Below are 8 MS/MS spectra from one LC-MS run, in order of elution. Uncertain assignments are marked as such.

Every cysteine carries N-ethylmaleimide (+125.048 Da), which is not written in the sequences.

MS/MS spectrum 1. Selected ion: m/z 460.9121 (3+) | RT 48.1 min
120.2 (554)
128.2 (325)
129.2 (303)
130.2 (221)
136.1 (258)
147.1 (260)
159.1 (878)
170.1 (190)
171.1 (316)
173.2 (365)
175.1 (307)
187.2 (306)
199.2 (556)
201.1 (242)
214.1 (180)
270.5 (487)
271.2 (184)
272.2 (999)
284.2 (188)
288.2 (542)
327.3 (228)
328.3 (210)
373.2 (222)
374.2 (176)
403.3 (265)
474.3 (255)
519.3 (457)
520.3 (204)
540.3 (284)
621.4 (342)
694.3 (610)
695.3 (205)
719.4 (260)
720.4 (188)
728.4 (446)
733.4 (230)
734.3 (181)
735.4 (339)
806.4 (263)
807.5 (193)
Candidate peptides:
1. [Acetyl]-RTLEGELHDLR, probability 40%
What each peak is: a2+ 272.2; b1+ 199.2; y2+ 288.2; b6+ 728.4; a1+ 171.1; y1+ 175.1; y4+ 540.3; y3+ 403.3; y5++ 327.3; y2-NH3+ 271.2

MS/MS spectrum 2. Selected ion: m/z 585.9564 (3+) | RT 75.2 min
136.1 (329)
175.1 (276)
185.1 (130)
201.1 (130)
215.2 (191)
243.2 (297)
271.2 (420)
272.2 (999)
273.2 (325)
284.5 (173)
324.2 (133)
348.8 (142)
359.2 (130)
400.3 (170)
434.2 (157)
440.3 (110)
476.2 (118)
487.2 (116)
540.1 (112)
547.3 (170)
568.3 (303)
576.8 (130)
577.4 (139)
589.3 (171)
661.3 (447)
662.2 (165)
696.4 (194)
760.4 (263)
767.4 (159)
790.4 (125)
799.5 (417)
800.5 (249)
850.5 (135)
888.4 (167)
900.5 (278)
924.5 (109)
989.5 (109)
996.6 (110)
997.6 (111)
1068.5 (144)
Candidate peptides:
1. [Acetyl]-HFLQQATQVNAWDR, probability 80%
What each peak is: y5+ 661.3; b4+ 568.3; y1+ 175.1; y6+ 760.4; b5+ 696.4; y4+ 547.3; y7+ 888.4; y5+ isotope 662.2; b6+ 767.4; b5++ 348.8; b7-H2O+ 850.5; y3+ 476.2; b8+ 996.6; b3+ 440.3; y8+ 989.5

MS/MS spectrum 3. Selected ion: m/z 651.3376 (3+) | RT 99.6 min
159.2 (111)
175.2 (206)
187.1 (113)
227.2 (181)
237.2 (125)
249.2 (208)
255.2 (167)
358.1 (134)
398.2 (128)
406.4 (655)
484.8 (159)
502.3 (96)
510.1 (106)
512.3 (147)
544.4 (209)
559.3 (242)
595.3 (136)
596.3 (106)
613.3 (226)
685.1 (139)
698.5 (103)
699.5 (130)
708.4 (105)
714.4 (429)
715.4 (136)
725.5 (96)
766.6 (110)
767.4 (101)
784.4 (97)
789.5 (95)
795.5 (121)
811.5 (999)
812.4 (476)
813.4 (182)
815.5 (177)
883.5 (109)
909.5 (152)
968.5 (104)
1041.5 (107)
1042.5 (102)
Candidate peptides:
1. [Acetyl]-VLAGETLSVNDPPDVLDR, probability 40%
What each peak is: y7+ 811.5; y7++ 406.4; y7+ isotope 812.4; y6+ 714.4; b6+ 613.3; y1+ 175.2; a2+ 227.2; b2+ 255.2; b5+ 512.3; b6-H2O+ 595.3; y6+ isotope 715.4; b2-H2O+ 237.2; b8-H2O+ 795.5; b15-H2O++ 766.6; b7-H2O+ 708.4; a7+ 698.5; y4+ 502.3

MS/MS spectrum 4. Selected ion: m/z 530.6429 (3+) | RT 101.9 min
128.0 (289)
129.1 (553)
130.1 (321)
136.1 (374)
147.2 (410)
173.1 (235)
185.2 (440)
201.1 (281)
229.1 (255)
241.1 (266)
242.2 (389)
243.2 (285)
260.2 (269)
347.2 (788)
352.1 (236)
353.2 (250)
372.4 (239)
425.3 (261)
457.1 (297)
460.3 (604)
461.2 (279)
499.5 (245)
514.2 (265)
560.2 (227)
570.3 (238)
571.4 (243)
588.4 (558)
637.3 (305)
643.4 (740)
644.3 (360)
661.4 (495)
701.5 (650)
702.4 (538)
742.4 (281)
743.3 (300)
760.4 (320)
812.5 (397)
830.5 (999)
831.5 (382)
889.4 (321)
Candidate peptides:
1. [Acetyl]-KFLETVELQISLK, probability 60%
What each peak is: y7+ 830.5; y3+ 347.2; y6+ 701.5; y4+ 460.3; y5+ 588.4; y1-H2O+ 129.1; b5+ 661.4; y1+ 147.2; y2-H2O+ 242.2; y7+ isotope 831.5; b7+ 889.4; b6+ 760.4; y11++ 637.3; b6-H2O+ 742.4; y2+ 260.2; y5-NH3+ or y10-H2O++ 571.4; y5-H2O+ 570.3; b4+ 560.2

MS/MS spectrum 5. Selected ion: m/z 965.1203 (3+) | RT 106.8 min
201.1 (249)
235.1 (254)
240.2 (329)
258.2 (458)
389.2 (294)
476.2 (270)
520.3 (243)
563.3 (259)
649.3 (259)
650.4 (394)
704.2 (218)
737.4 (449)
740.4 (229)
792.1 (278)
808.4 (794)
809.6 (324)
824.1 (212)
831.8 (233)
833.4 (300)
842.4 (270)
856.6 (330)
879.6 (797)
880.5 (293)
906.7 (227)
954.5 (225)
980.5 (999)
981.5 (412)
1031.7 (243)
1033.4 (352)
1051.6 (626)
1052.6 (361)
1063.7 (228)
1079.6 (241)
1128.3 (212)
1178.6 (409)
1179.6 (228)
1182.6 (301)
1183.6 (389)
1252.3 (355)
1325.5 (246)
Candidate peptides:
1. EKLCYVALDFEQEM[Oxidation]ATAASSSSLEK selected as M+2, probability 90%
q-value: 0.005
What each peak is: y10+ 980.5; y9+ 879.6; y8+ 808.4; y11+ 1051.6; b2+ 258.2; y7+ 737.4; y10+ isotope 981.5; y6+ 650.4; y11+ isotope 1052.6; b22++ 1252.3; y8+ isotope 809.6; a6+ 833.4; y3+ 389.2; y9+ isotope 880.5; y4+ 476.2; y5+ 563.3

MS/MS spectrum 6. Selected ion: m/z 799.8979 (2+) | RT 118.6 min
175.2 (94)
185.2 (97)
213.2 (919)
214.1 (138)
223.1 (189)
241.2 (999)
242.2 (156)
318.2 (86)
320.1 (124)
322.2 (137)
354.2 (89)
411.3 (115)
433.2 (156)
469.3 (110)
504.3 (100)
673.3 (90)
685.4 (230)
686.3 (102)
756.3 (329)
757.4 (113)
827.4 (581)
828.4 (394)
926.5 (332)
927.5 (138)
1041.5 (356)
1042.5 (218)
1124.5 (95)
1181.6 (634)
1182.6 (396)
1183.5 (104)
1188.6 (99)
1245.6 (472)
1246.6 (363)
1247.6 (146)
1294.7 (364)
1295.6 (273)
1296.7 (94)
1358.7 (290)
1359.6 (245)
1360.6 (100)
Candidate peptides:
1. [Acetyl]-VVIGM[Oxidation]DVAASEFFR, probability 80%
What each peak is: b2+ 241.2; a2+ 213.2; y7+ 827.4; y11+ 1245.6; y7+ isotope 828.4; y11+ isotope 1246.6; y9+ 1041.5; y8+ 926.5; y6+ 756.3; y12+ 1358.7; y12+ isotope 1359.6; y5+ 685.4; y9+ isotope 1042.5; b2-H2O+ 223.1; y8+ isotope 927.5; y2+ 322.2; b4+ 411.3; y6+ isotope 757.4; y3+ 469.3; y5+ isotope 686.3; y10+ 1188.6; y1+ 175.2; b6+ 673.3; b3+ 354.2

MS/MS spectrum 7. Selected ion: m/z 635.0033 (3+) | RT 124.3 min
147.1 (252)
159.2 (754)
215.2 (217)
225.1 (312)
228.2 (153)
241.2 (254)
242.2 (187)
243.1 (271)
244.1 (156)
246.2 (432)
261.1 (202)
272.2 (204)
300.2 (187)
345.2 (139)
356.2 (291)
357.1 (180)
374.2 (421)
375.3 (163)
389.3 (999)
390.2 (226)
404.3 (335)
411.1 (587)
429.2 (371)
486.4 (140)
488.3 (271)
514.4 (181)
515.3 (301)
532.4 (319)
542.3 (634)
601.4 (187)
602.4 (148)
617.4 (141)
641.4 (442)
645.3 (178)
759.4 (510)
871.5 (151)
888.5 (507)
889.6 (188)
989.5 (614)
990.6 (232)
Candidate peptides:
1. [Acetyl]-VTWLVSWTENIQGSIK, probability 90%
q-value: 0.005
What each peak is: imm(W) 159.2; b4+ 542.3; y9+ 989.5; y7+ 759.4; y8+ 888.5; b5+ 641.4; b3+ 429.2; y4+ 404.3; y5+ 532.4; b2-H2O+ 225.1; y5-NH3+ 515.3; b2+ 243.1; y1+ 147.1; y9+ isotope 990.6; a2+ 215.2; y8+ isotope 889.6; y6+ 645.3; y8-NH3+ 871.5; y9-H2O++ 486.4

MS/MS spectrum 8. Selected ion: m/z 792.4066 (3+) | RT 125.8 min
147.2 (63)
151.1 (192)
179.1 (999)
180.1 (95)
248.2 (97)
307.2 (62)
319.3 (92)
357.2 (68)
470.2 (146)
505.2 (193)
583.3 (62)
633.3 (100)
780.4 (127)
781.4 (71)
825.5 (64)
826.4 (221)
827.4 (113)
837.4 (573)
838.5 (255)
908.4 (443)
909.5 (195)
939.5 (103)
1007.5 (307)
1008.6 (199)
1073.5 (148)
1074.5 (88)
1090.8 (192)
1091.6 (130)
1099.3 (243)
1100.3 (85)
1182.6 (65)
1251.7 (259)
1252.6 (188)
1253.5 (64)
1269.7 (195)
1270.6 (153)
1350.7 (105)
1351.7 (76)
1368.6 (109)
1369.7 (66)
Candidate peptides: no peptide assigned

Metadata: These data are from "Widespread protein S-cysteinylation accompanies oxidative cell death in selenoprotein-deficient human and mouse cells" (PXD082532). Species listed for the study: Homo sapiens and Mus musculus. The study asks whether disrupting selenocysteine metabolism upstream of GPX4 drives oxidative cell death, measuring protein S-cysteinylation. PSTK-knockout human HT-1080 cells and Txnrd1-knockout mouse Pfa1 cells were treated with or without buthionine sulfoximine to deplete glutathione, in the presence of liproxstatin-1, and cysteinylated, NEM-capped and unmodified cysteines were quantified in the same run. Sample conditions: extract: in-gel tryptic digest. Cleaved with trypsin. The peptide ions were fragmented by HCD; the mass spectrometer was Orbitrap Fusion Lumos. Fragment m/z values are accurate only to about 0.5.